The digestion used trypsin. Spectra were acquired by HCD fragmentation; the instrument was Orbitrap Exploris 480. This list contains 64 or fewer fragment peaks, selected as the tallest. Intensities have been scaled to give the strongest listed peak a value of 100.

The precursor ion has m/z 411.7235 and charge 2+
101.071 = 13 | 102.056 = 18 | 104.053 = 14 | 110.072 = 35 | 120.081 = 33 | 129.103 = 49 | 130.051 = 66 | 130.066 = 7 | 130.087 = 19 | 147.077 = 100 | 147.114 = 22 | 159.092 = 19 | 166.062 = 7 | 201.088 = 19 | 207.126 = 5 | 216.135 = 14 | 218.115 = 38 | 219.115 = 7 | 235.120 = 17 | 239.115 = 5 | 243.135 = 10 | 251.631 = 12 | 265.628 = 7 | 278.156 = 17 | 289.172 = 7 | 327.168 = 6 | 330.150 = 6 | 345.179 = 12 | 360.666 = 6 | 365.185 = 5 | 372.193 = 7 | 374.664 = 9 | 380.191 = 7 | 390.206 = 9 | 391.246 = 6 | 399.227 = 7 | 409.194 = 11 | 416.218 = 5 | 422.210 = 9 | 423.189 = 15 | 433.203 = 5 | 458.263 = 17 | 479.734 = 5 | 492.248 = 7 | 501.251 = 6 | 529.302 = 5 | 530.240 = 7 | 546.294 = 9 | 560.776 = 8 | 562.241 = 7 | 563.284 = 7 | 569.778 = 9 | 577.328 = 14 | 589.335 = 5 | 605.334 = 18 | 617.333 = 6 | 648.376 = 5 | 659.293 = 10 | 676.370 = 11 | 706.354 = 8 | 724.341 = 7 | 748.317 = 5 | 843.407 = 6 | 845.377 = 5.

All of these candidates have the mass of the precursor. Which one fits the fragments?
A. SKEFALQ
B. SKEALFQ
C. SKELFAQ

Answer: C
Counting the matched b and y ions gives 6 for A, 6 for B and 8 for C.

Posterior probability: 95%
Matched peaks: 101.071 immonium Q, 102.056 immonium E, 120.081 immonium F, 130.051 y1-NH3, 147.077 y1, 201.088 y2-NH3, 216.135 b2, 218.115 y2, 327.168 b3-H2O, 345.179 b3, 365.185 y3, 372.193 int. ELF-H2O, 390.206 int. ELF, 458.263 b4, 605.334 b5, 648.376 a6, 676.370 b6